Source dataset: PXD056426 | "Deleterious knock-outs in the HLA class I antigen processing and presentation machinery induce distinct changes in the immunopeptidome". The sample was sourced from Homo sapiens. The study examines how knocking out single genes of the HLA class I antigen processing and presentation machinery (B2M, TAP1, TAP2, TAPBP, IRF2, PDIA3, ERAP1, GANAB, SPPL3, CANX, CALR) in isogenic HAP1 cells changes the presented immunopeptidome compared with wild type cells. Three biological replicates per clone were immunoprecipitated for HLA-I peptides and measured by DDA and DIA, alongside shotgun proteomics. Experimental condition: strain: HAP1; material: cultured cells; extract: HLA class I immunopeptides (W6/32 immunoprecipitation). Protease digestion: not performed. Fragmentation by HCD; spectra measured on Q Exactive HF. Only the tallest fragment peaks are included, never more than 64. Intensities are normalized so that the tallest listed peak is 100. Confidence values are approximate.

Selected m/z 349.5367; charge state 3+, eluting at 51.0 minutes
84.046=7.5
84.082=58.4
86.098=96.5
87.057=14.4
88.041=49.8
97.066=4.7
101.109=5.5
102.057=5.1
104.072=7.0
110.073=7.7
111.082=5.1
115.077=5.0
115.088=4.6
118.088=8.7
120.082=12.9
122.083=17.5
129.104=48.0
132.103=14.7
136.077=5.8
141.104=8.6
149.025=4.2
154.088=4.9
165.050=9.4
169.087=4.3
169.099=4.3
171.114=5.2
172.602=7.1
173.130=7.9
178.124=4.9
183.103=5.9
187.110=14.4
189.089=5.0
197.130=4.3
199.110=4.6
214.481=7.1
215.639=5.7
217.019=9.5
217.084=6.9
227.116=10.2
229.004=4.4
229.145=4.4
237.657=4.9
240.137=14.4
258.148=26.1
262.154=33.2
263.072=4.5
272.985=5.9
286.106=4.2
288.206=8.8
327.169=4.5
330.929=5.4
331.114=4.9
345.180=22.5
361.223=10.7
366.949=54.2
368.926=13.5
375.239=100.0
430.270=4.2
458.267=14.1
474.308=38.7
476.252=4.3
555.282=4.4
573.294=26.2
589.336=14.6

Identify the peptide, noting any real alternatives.
1. KESLDVSRL (near certain, 99%)

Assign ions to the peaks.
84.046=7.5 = imm(E-H2O)
84.082=58.4 = imm(K-NH3)
86.098=96.5 = imm(L/I)
87.057=14.4 = ?
88.041=49.8 = imm(D)
97.066=4.7 = ?
101.109=5.5 = a1
102.057=5.1 = imm(E)
104.072=7.0 = ?
110.073=7.7 = ?
111.082=5.1 = ?
115.077=5.0 = ?
115.088=4.6 = ?
118.088=8.7 = ?
120.082=12.9 = ?
122.083=17.5 = ?
129.104=48.0 = ?
132.103=14.7 = y1
136.077=5.8 = ?
141.104=8.6 = ?
149.025=4.2 = ?
154.088=4.9 = ?
165.050=9.4 = ?
169.087=4.3 = ?
169.099=4.3 = int VS-H2O
171.114=5.2 = ?
172.602=7.1 = ?
173.130=7.9 = ?
178.124=4.9 = ?
183.103=5.9 = ?
187.110=14.4 = int VS
189.089=5.0 = int ES-CO
197.130=4.3 = ?
199.110=4.6 = ?
214.481=7.1 = ?
215.639=5.7 = ?
217.019=9.5 = ?
217.084=6.9 = int ES
227.116=10.2 = ?
229.004=4.4 = ?
229.145=4.4 = y4-NH3++
237.657=4.9 = y4++
240.137=14.4 = b2-H2O
258.148=26.1 = b2
262.154=33.2 = ?
263.072=4.5 = ?
272.985=5.9 = ?
286.106=4.2 = ?
288.206=8.8 = y2
327.169=4.5 = b3-H2O
330.929=5.4 = ?
331.114=4.9 = ?
345.180=22.5 = b3
361.223=10.7 = ?
366.949=54.2 = ?
368.926=13.5 = ?
375.239=100.0 = y3
430.270=4.2 = a4
458.267=14.1 = b4
474.308=38.7 = y4
476.252=4.3 = ?
555.282=4.4 = b5-H2O
573.294=26.2 = b5
589.336=14.6 = y5

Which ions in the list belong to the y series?
y1, y2, y3, y4 and y5.

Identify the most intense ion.
At m/z 375.239 the ion is y3, which denotes the last 3 residues (SRL), charge 1+.

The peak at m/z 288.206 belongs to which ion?
The ion y2 gives the peak at m/z 288.206; it corresponds to the last 2 residues (RL), charge 1+.